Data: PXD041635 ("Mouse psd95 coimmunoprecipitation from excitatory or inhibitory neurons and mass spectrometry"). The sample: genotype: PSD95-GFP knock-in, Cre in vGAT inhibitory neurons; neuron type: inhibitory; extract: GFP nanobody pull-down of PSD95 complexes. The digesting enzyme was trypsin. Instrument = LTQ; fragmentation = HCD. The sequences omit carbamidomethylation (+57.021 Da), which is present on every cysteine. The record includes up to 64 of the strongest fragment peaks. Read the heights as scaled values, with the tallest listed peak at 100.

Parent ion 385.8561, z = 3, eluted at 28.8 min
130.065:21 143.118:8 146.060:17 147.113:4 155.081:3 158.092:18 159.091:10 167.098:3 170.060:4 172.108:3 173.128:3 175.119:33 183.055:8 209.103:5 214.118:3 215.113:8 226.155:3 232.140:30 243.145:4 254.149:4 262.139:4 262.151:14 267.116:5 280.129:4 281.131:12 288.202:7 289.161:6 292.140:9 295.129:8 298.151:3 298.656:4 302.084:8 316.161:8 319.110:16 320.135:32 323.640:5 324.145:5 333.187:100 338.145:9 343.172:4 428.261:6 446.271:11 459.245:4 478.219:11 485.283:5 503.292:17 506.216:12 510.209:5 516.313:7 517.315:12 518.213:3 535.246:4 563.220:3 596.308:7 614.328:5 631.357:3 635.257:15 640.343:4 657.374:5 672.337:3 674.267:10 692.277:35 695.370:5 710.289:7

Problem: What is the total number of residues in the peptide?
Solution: Residues: 10.

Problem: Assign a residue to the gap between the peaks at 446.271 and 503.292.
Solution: The spacing of 57.021 matches glycine (G), whose residue mass is 57.021.

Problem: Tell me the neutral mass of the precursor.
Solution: A neutral mass of 1154.546 Da follows from (m/z − 1.00728) × 3.

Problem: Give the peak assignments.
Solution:
mz,ion
158.09,y1-NH3
159.09,immonium W
167.10,y3(2+)
175.12,y1
209.10,internal AH
215.11,y2-NH3
232.14,y2
243.15,y5-H2O(2+)
316.16,y3-NH3
320.14,b3-H2O
324.15,internal HW
333.19,y3
338.15,b3
428.26,y4-H2O
446.27,y4
485.28,y5-H2O
503.29,y5
506.22,b4-H2O
510.21,internal HWEG
614.33,y6-H2O
635.26,b5-H2O
692.28,b6-H2O
710.29,b6

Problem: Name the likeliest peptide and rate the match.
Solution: EAHWEGLTGR, 0.99

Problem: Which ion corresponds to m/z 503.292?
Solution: You are looking at y5 at m/z 503.292, which corresponds to the last 5 residues (GLTGR), charge 1+.

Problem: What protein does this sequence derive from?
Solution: Glutamate receptor ionotropic, kainate 2 (Grik2, P39087), residues 365 to 374.